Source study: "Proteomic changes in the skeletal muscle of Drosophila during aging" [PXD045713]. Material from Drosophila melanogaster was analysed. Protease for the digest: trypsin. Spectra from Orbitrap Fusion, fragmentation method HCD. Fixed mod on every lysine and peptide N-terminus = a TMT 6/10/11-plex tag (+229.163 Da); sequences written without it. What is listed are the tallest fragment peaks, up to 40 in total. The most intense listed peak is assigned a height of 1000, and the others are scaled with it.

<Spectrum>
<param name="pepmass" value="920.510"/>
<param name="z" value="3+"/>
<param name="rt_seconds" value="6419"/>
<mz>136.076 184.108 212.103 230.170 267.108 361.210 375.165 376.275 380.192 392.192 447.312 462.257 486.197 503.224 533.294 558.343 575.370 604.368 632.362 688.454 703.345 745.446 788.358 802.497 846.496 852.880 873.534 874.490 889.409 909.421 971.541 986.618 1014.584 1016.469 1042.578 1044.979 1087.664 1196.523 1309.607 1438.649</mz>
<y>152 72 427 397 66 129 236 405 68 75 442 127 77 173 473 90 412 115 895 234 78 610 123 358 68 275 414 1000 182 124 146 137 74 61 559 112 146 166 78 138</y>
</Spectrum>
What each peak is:
ion	m/z
imm. Y	136.076
PN-28 internal	184.108
PN internal	212.103
tag ion	230.170
b1	361.210
PNY internal	375.165
y1	376.275
PAPN internal	380.192
y2	447.312
b2	462.257
PNYQ internal	503.224
b3	533.294
y3-17	558.343
y3	575.370
a4	604.368
b4	632.362
y4	688.454
b5	745.446
y5	802.497
a6	846.496
y6	873.534
b6	874.490
b7	971.541
y7	986.618
a8	1014.584
b8	1042.578
y8	1087.664
Peptide call: MTAVIEPAPNYQQTLANLQAK
Estimated probability: 0.99
Share of listed intensity explained: 84%
Bonds covered: 16 of 20
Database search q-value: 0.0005
Protein: RE09889p (hoe1, Q8IGX6)
Position in protein: 602-622